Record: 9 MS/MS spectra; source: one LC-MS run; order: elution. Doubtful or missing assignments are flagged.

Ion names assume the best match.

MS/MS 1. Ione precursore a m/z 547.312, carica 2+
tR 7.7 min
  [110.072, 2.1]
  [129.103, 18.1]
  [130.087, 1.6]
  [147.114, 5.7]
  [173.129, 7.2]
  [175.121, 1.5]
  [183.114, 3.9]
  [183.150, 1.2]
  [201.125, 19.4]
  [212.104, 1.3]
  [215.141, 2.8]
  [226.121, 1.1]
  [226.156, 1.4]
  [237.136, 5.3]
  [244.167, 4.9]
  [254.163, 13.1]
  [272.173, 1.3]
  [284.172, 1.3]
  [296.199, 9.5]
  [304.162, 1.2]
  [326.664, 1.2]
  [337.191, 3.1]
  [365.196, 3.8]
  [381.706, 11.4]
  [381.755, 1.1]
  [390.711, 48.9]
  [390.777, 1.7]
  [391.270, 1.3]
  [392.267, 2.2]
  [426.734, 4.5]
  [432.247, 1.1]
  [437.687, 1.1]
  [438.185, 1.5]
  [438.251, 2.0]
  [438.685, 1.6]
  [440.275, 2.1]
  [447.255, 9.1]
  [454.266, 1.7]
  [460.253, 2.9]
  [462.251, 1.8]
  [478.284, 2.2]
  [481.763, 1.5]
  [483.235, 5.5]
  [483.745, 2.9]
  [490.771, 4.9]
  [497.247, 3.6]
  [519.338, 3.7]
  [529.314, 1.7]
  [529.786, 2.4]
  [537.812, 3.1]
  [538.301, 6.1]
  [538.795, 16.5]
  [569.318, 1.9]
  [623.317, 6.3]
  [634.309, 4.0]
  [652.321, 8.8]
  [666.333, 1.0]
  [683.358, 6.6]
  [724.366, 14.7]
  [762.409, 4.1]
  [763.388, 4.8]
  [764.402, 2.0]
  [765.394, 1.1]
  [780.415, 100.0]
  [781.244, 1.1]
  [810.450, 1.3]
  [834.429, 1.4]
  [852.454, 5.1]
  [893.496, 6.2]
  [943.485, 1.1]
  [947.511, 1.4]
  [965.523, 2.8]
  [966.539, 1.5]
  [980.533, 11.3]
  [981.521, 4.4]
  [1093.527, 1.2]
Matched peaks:
110.07: H immonium
129.10: y1-18
130.09: y1-17
147.11: y1
173.13: a2
183.11: b2-18
201.13: b2
212.10: int. PN
284.17: y2
296.20: b3-18
381.71: y6-18^2
390.71: y6^2
438.25: y7-18^2
440.28: y3
447.26: y7^2
481.76: y8-18^2
490.77: y8^2
497.25: int. PNER
538.30: precursor-18^2
538.80: precursor-17^2
569.32: y4
634.31: int. PNERH
666.33: y5-17
683.36: y5
762.41: y6-18
763.39: y6-17
780.42: y6
810.45: b7
893.50: y7
947.51: b8
980.53: y8
Top candidate: ISIPNERHK (0.99)
Modified residues: none
Explained intensity: 70%
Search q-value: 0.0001

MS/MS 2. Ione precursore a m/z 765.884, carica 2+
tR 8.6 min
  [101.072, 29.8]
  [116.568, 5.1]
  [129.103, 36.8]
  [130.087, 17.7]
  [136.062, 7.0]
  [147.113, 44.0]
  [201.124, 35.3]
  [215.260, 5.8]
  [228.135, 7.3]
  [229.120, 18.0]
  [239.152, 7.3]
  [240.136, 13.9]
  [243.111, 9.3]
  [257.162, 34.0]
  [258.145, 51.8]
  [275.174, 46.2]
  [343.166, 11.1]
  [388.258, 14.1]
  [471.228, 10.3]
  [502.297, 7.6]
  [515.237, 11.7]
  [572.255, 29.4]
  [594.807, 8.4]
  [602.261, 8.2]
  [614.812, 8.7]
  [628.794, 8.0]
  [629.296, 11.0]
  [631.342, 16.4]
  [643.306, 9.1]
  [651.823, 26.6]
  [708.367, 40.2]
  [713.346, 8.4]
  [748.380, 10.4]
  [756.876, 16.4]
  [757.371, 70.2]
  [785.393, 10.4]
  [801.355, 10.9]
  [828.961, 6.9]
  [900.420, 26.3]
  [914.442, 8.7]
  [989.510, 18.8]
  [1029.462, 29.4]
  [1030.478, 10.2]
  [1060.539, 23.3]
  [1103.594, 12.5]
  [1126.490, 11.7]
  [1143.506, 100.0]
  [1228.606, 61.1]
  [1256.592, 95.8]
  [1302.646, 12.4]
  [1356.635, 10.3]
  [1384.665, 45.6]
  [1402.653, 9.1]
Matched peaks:
101.07: Q immonium
129.10: y1-18
130.09: y1-17
147.11: y1
201.12: a2
228.14: int. LN
229.12: b2
243.11: int. NQ
257.16: y2-18
258.15: y2-17
275.17: y2
343.17: b3
388.26: y3
471.23: b4
502.30: y4
515.24: b9^2
572.26: b10^2
594.81: y10^2
628.79: b11^2
629.30: b6
631.34: y5
643.31: y11-17^2
651.82: y11^2
708.37: y12^2
756.88: precursor-18^2
757.37: precursor-17^2
785.39: b7
900.42: b8
989.51: y8
1029.46: b9
1060.54: y9
1126.49: b10-17
1143.51: b10
1256.59: b11
1302.65: y11
1384.67: b12
Top candidate: DLNQASRDENIQK (0.99)
Modified residues: none
Explained intensity: 83%
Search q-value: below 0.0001

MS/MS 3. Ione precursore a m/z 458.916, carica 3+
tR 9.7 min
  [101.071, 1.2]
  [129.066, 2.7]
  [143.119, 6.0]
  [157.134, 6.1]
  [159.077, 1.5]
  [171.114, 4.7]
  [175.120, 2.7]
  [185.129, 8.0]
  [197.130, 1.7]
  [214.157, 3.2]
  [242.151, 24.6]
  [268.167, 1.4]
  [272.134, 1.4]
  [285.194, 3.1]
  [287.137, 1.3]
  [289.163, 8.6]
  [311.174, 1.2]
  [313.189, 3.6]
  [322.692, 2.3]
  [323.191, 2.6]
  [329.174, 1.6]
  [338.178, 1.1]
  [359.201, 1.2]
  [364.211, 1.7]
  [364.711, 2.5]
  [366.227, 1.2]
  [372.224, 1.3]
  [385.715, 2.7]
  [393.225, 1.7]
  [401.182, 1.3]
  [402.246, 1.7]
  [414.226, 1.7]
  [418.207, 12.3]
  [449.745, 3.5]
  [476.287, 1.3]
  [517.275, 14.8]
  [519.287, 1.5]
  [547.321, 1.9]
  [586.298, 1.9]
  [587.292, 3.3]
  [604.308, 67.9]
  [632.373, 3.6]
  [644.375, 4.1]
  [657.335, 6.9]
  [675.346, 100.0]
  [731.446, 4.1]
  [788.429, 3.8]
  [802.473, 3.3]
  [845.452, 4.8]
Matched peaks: -
Top candidate: unidentified
Seems to contain ions of: AGIASVENR/2 at m/z 458.75, with b2 129.07, y1 175.12, b3 242.15, y2 289.16, b4 313.19, y3 418.21, y4 517.28, y5 604.31, y6 675.35, y7 788.43, y8 845.45

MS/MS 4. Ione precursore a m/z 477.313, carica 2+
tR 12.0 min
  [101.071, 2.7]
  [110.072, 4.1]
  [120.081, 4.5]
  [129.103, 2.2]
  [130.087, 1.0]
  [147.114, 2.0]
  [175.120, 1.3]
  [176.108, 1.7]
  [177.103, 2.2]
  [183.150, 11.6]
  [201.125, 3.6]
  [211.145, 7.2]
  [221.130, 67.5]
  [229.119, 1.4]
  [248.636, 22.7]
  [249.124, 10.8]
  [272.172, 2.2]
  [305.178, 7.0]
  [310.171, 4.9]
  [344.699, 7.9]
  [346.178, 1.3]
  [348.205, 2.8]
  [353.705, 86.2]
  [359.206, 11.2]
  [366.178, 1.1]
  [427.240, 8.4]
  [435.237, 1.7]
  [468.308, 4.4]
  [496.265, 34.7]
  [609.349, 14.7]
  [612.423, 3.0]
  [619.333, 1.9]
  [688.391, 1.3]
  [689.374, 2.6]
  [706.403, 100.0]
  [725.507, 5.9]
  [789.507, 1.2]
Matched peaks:
129.10: y1-18
130.09: y1-17
147.11: y1
201.13: a2
229.12: b2
468.31: precursor-18^2
612.42: y5
725.51: y6
789.51: b7-18
Top candidate: EVLLRPVK (0.90)
Modified residues: none
Explained intensity: 6%
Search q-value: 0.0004
Likely interfering peptide: TFPLHSPR/2 at m/z 477.76, with y1 175.12, b2 249.12, y2 272.17, b3 346.18, y3 359.21, y4 496.27, y5 609.35, y6 706.40

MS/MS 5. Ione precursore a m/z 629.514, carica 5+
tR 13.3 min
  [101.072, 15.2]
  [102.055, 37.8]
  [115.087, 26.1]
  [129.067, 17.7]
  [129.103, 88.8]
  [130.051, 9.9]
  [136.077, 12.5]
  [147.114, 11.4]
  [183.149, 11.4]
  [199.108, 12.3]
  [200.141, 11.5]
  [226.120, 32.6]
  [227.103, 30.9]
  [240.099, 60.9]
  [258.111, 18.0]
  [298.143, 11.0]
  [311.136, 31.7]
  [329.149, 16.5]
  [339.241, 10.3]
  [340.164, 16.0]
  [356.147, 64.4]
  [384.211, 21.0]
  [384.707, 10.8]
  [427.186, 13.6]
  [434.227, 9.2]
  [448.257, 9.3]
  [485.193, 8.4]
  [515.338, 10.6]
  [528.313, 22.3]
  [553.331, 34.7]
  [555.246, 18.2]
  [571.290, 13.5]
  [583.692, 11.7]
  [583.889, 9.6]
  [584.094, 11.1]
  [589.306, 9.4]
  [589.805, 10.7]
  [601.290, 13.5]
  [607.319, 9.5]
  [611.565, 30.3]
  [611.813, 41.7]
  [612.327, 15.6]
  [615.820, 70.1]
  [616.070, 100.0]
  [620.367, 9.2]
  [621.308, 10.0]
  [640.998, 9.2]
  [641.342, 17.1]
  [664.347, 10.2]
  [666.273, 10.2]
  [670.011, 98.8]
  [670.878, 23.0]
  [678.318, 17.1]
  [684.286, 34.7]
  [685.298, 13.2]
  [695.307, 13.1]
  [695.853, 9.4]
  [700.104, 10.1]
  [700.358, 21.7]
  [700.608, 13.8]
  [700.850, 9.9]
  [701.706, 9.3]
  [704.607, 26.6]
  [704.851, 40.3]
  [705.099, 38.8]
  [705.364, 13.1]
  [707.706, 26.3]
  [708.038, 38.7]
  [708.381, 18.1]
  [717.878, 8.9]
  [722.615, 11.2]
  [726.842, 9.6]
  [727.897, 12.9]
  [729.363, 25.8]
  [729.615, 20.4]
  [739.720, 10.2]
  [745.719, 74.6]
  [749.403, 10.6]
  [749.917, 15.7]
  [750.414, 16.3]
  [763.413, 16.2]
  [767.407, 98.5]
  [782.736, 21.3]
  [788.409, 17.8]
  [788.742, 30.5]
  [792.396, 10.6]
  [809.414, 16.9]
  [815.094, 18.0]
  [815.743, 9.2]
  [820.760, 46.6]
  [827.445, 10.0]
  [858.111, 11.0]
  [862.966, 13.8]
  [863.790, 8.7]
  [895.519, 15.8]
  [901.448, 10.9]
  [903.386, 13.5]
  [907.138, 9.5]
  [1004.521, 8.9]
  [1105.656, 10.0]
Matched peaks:
101.07: Q immonium
102.06: a1
129.10: y1-18
147.11: y1
240.10: b2-18
258.11: b2
298.14: int. APE
311.14: b3-18
329.15: b3
339.24: int. PLK
340.16: int. PQN
356.15: int. PEE
384.21: y7^2
427.19: int. APEE
434.23: y4
448.26: y8^2
553.33: y10^2
555.25: b5
571.29: y5
607.32: y16^3
621.31: int. PVHTGE
641.00: y17^3
666.27: b6-18
670.01: y18^3
684.29: b6
695.31: int. PEEPQN
707.71: y19^3
708.04: y19^3 13C
717.88: y13^2
745.72: y20^3
749.40: y7-18
767.41: y7
788.41: y21^3
788.74: y21^3 13C
820.76: y22^3
863.79: y23^3
895.52: y8
1004.52: y18^2
1105.66: y10
Top candidate: EQAPEEPQNLSTNRDEAEPLKPVHTGEK (0.99)
Modified residues: none
Explained intensity: 49%
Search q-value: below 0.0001

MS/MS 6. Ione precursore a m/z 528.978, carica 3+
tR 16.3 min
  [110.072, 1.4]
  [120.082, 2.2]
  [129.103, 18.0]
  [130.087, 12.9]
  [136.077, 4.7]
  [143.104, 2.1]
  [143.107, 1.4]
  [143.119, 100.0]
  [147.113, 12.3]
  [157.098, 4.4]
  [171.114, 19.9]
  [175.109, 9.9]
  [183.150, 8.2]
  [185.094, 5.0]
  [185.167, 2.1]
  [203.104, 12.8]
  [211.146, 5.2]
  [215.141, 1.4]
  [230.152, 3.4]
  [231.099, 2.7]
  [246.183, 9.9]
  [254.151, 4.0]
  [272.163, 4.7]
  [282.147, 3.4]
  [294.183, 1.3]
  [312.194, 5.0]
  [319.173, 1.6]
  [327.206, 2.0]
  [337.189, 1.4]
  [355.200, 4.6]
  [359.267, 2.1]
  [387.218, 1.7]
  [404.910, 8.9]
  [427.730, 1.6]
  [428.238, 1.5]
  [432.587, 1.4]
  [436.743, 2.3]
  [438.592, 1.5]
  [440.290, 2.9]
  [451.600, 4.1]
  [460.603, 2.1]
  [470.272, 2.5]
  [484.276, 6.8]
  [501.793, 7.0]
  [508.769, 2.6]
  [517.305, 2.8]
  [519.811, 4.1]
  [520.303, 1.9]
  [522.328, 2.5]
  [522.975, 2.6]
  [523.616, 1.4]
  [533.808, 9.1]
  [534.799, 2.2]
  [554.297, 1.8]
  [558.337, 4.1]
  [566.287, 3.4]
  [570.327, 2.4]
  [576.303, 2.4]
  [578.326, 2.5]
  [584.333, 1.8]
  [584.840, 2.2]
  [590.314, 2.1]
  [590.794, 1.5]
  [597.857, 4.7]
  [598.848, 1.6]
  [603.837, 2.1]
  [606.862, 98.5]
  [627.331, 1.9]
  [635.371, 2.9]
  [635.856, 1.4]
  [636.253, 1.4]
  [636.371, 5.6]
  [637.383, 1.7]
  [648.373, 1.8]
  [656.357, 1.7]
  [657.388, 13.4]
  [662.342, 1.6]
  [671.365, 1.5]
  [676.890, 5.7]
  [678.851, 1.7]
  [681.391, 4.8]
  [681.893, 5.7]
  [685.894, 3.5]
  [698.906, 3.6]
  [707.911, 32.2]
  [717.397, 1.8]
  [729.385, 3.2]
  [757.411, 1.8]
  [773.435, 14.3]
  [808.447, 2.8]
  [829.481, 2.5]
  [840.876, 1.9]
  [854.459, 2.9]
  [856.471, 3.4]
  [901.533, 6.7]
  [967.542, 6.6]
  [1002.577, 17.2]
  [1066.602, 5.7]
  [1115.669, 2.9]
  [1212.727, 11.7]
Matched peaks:
110.07: H immonium
129.10: y1-18
130.09: y1-17
136.08: Y immonium
143.12: a2
147.11: y1
171.11: b2
175.11: int. TT-28
183.15: int. PI-28
185.09: int. TT-18
203.10: int. TT
211.15: int. PI
215.14: int. IT
230.15: int. TK
246.18: y2
254.15: b3-18
272.16: b3
294.18: int. TPI-18
312.19: int. TPI
355.20: b4-18
359.27: y3
387.22: y6^2
438.59: y11^3
440.29: int. PITK
470.27: b5
501.79: y8^2
522.33: y4
522.98: precursor-18^3
558.34: y9^2
597.86: y10-18^2
606.86: y10^2
636.37: y5
648.37: y11-18^2
657.39: y11^2
698.91: y12-18^2
707.91: y12^2
773.44: y6
901.53: y7
1002.58: y8
1115.67: y9
1212.73: y10
Top candidate: GITTPITKHNYLVK (0.99)
Modified residues: none
Explained intensity: 74%
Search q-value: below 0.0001

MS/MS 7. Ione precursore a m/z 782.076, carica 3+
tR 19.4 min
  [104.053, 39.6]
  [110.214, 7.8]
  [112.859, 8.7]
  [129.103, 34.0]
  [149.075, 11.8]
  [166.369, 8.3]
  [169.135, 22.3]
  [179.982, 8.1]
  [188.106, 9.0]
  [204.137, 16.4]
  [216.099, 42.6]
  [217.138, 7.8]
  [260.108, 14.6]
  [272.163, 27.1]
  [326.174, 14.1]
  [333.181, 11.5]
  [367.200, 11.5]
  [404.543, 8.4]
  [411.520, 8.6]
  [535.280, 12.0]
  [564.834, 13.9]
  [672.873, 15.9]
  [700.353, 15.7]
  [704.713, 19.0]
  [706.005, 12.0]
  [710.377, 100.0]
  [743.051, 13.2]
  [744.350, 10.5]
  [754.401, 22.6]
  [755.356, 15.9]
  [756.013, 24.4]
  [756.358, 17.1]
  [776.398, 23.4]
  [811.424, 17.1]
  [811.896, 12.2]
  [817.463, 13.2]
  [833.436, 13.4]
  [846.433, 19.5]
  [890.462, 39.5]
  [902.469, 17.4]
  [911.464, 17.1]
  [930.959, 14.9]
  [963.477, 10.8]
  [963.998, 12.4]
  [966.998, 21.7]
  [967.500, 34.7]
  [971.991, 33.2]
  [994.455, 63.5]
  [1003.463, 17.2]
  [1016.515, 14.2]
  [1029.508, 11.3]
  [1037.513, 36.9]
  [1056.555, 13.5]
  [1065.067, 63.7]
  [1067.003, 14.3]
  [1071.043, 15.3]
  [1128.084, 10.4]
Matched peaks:
129.10: y1-18
188.11: a2
204.14: y2
216.10: b2
272.16: y5-17^2
326.17: int. PVE
333.18: y3
535.28: y9^2
700.35: y12^2
710.38: y18^3
755.36: b13-18^2
776.40: precursor-17^3
817.46: y7
902.47: y15^2
967.00: y16^2
967.50: y16^2 13C
1016.52: y17^2
1056.56: y18-17^2
1065.07: y18^2
1071.04: b18^2
Top candidate: TNPVELKYSKDHDWAKVEGK (0.90)
Modified residues: none
Explained intensity: 44%
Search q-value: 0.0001

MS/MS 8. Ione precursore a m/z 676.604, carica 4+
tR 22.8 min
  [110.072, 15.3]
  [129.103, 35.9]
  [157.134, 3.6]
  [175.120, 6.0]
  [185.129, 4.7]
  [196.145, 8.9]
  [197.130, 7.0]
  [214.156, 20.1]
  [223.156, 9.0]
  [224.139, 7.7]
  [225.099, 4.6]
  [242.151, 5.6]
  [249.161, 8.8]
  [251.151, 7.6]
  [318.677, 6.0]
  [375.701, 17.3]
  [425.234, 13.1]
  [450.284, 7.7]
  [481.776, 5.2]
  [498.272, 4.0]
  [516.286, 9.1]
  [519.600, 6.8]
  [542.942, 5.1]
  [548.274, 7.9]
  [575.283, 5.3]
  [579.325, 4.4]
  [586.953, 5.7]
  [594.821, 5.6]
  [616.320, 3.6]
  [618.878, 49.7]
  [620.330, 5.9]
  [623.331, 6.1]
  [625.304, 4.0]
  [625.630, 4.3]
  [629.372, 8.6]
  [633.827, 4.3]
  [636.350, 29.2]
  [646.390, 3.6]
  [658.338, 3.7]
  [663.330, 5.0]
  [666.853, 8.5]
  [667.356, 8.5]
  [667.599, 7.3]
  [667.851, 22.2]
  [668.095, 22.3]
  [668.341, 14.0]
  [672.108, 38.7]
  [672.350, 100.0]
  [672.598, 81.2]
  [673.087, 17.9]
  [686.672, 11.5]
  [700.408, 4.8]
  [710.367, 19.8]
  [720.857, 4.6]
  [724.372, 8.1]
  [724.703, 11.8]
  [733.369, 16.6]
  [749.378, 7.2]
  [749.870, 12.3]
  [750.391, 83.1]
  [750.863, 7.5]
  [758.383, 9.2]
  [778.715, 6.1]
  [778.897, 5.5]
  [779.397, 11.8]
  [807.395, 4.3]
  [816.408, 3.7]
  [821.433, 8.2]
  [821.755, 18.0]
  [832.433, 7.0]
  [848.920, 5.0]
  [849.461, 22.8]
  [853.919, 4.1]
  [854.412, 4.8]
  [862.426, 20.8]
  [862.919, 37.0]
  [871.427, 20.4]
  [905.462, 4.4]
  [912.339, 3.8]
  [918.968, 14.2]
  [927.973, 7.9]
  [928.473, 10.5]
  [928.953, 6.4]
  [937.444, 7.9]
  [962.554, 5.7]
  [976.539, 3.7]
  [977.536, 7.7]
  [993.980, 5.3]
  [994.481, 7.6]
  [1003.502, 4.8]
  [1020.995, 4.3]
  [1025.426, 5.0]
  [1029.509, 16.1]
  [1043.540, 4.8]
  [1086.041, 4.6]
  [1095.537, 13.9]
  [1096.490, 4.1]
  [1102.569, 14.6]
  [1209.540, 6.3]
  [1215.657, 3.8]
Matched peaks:
110.07: H immonium
157.13: int. IA-28
175.12: y1
185.13: int. IA
214.16: a2
224.14: b2-18
225.10: int. SH
242.15: b2
318.68: y5^2
375.70: y6^2
425.23: y7^2
450.28: y3
481.78: y8^2
516.29: b4-17
519.60: y14^3
579.33: y4
586.95: y16^3
594.82: y10^2
616.32: y22^4
623.33: y11^2
625.30: y17^3
629.37: b5-17
633.83: b11-18^2
636.35: y5
646.39: b5
658.34: y12-17^2
666.85: y12^2
667.36: y12^2 13C
672.11: precursor-18^4
672.35: precursor-17^4
672.60: precursor-17^4 13C
686.67: y19^3
700.41: b6-17
710.37: y13^2
720.86: b13-18^2
724.37: y20^3
724.70: y20^3 13C
733.37: y6-17
749.38: b14-18^2
749.87: b14-17^2
750.39: y6
758.38: b14^2
778.72: y21^3
778.90: y14^2
832.43: y7-17
849.46: y7
862.43: b16-18^2
862.92: b16-17^2
871.43: b16^2
918.97: b17-18^2
927.97: b17^2
928.47: b17^2 13C
937.44: y17^2
962.55: y8
993.98: y18^2
994.48: y18^2 13C
1021.00: y19-17^2
1029.51: y19^2
1043.54: b9-17
1086.04: y20^2
Top candidate: QIKYIAIDDSHSSGPELVNGEKFR (0.99)
Modified residues: none
Explained intensity: 68%
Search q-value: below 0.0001

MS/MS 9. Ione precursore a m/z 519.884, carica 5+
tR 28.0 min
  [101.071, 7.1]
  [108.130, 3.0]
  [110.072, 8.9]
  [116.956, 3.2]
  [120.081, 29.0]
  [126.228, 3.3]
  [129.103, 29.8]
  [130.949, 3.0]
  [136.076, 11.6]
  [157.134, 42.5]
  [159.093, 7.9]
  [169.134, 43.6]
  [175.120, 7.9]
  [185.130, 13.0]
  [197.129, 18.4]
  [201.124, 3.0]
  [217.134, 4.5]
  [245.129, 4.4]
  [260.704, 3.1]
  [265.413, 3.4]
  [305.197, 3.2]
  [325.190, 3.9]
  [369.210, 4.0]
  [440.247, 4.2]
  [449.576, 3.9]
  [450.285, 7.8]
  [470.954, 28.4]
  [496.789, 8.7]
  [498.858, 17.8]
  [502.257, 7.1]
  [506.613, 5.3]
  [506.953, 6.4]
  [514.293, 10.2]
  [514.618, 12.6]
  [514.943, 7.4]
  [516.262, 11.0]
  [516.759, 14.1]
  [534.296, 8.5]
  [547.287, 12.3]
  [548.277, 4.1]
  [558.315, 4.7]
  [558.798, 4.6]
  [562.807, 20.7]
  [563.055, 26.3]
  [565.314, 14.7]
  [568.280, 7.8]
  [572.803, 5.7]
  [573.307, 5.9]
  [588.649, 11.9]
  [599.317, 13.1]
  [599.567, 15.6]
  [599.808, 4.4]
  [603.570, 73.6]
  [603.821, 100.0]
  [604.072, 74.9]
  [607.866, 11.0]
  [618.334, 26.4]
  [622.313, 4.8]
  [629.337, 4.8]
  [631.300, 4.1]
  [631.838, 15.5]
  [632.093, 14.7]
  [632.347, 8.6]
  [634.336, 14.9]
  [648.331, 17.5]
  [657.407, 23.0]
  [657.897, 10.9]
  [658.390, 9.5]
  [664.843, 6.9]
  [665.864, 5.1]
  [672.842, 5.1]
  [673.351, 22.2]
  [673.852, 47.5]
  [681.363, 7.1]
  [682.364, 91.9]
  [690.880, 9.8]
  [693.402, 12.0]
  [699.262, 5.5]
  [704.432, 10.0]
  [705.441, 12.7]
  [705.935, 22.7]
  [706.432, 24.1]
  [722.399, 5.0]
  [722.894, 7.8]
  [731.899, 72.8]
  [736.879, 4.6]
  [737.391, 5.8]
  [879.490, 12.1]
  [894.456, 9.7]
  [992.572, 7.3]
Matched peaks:
101.07: Q immonium
110.07: H immonium
120.08: F immonium
136.08: Y immonium
157.13: a2
175.12: y1
185.13: b2
506.61: y13^3
534.30: y9^2
547.29: y5
599.32: b10-18^2
599.81: b10-17^2
631.30: y6-17
634.34: y11^2
648.33: y6
682.36: y12-17^2
690.88: y12^2
Top candidate: ALYFRQGLEHLAEKYKTGESVR (0.90)
Modified residues: none
Explained intensity: 22%
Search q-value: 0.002

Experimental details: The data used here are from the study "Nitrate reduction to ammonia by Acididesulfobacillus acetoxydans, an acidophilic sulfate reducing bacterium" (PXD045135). The biological material was derived from Acididesulfobacillus acetoxydans. Digestion enzyme: trypsin. Peptides were fragmented with HCD and the spectra were recorded on Orbitrap Exploris 480.